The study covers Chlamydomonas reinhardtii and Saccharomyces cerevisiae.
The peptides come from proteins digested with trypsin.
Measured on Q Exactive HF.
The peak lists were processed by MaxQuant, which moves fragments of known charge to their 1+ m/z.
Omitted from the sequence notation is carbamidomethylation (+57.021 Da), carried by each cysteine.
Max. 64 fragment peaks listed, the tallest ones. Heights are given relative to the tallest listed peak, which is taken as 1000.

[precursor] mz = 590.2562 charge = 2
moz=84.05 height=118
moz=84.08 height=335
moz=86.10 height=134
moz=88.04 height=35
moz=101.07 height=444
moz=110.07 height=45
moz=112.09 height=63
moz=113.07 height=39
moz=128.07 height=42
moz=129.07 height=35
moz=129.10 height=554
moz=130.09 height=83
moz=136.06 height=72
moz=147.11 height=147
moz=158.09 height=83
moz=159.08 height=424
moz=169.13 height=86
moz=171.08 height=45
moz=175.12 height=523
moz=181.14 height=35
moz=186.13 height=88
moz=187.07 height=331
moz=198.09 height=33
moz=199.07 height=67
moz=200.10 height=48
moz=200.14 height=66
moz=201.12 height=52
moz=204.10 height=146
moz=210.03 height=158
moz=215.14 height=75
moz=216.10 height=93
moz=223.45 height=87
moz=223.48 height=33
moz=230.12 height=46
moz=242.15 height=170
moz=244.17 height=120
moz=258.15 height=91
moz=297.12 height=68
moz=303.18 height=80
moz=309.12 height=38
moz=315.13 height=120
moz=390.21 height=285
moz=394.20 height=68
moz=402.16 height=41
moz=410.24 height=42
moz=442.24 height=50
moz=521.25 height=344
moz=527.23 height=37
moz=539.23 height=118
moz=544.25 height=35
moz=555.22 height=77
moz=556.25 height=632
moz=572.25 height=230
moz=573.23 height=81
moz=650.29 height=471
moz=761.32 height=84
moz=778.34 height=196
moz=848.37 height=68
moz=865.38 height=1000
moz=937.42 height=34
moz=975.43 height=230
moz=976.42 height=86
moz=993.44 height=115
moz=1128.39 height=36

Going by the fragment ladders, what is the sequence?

The precursor, m/z 590.2562 with charge state 2+, has neutral mass 1178.498 Da.

y-ion ladder, read starting at the C-terminus, from H2O plus a proton (19.018):
y1 175.12: +156.10 = R
y2 303.18: +128.06 = Q
y3 390.21: +87.03 = S
y4 521.25: +131.04 = M
y5 650.29: +129.04 = E
y6 778.34: +128.05 = Q
y7 865.38: +87.04 = S
y8 993.44: +128.06 = Q
The whole peptide (MH+) lies 186.07 above the last y ion, matching a gap, perhaps W, or A + D, or E + G

b series (read from the N-terminus; start 1.007, a proton):
b(n) 187.07: +186.06 = a gap, perhaps W, or A + D, or E + G
b(n) 315.13: +128.06 = Q
b(n) 402.16: +87.03 = S

Reading, N- to C-terminus: [186.06]QSQEMSQR (unresolved stretches are given as masses).

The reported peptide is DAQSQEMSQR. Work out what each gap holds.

186.06 Da is DA, whose residues add up to 186.064.
The peptide's calculated mass is 1178.499 Da.

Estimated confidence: almost certain, 99%
Matched peaks: 175.12 y1 | 303.18 y2 | 390.21 y3 | 521.25 y4 | 650.29 y5 | 778.34 y6 | 865.38 y7 | 993.44 y8 | 187.07 b2 | 315.13 b3 | 402.16 b4 | 158.09 y1-NH3 | 761.32 y6-NH3 | 975.43 y8-H2O | 976.42 y8-NH3 | 297.12 b3-H2O | 88.04 a1 | 159.08 a2 | 198.09 int QS-H2O | 200.10 int AQ | 216.10 int QS | 84.05 Imm-E-H2O | 101.07 Imm-Q | 112.09 Imm-R-NH3